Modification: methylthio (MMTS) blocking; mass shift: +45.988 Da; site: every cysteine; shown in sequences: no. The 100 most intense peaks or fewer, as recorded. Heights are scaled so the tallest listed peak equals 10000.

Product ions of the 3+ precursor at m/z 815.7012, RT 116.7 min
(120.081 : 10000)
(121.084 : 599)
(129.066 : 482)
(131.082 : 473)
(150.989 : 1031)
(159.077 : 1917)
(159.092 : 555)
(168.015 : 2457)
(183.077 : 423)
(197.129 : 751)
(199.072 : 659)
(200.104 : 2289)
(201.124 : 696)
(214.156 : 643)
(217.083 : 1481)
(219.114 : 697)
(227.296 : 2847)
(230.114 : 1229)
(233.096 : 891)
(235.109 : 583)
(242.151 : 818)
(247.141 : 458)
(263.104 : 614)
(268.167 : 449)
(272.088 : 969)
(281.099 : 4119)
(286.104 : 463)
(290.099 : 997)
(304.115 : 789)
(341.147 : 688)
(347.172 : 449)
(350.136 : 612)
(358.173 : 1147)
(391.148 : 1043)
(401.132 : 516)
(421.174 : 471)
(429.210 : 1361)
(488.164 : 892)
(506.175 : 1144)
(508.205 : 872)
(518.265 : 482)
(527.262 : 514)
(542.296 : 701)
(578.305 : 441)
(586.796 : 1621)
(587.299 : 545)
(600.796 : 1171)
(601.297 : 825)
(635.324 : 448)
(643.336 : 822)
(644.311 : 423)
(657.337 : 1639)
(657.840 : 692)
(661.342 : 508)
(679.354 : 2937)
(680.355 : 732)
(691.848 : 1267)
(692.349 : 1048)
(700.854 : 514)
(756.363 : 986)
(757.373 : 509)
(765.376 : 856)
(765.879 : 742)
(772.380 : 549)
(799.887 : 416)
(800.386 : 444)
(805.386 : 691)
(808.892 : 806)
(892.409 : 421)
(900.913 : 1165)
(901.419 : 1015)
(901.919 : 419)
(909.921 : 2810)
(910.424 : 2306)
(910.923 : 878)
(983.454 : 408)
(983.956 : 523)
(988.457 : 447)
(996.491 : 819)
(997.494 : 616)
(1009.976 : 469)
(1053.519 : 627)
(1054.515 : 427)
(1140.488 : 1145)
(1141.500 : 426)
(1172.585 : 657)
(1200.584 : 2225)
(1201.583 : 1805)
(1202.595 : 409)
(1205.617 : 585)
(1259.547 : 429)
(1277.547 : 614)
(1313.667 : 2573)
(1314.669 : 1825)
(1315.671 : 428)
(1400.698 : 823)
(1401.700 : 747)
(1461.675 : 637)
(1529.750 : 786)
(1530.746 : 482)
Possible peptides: {"TGAQAIHPGYGFLSESSDFAQLC": 0.99}
Modifications: only the fixed ones | Chemical formula: C107H157N27O35S2 | Bond coverage: 17 of 22 | Neutral mass: 2444.082 Da | Termini: one end was not made by the enzyme | Order not fixed by the main ion series: T1-G2, P8-Y10, S17-D18, A20-Q21
Identified fragments: 120.08 imm(F) | 281.10 y2 | 679.35 b7 | 909.92 b18++ | 1313.67 b13 | 168.02 y1 | 910.42 b18++ isotope | 200.10 internal AQ | 1200.58 b12 | 159.08 b2 | 1314.67 b13 isotope | 1201.58 b12 isotope | 657.34 b13++ | 217.08 internal SE | 429.21 b5 | 691.85 b14-H2O++ | 230.11 b3 | 600.80 b12++ | 900.91 b18-H2O++ | 358.17 b4 | 692.35 b14-H2O++ isotope | 391.15 y3-H2O | 901.42 b18-H2O++ isotope | 290.10 internal SSD | 756.36 b15-H2O++ | 272.09 internal SSD-H2O | 910.92 b18++ 2nd isotope | 765.38 b15++ | 601.30 b12++ isotope | 1400.70 b14 | 996.49 b10 | 242.15 internal QL | 808.89 b16++ | 304.12 internal SES | 1529.75 b15 | 1401.70 b14 isotope | 765.88 b15++ isotope | 680.36 b7 isotope | 542.30 b6 | 219.11 internal FA | 201.12 internal LS | 657.84 b13++ isotope | 341.15 b4-NH3 | 199.07 internal SE-H2O | 1172.59 a12 | 214.16 internal QL-CO | 1053.52 b11 | 997.49 b10 isotope | 263.10 internal DF | 350.14 internal SDF | 121.08 imm(F) isotope | 235.11 internal DF-CO | 983.96 b19++ isotope | 527.26 b11++ | 700.85 b14++ | 661.34 b7-H2O | 129.07 internal GA | 1530.75 b15 isotope | 131.08 a2 | 421.17 internal SDFA | 1009.98 b20-H2O++ | 286.10 internal SES-H2O | 347.17 internal FAQ | 635.32 internal PGYGFL | 800.39 b16-NH3++ | 1315.67 b13 2nd isotope | 1054.52 b11 isotope | 901.92 b18-H2O++ 2nd isotope | 799.89 b16-H2O++ | 1202.60 b12 2nd isotope | 983.45 b19++

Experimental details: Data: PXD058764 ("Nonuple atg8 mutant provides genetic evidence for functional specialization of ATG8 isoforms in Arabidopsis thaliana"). Sampled organism(s): Arabidopsis thaliana. Recorded for this sample: strain: Col-0; material: seedlings, 7-day-old; extract: streptavidin pull-down of biotinylated proteins, on-bead trypsin digest. Digestion was done with trypsin. How were the spectra acquired? On Orbitrap Exploris 480, using HCD.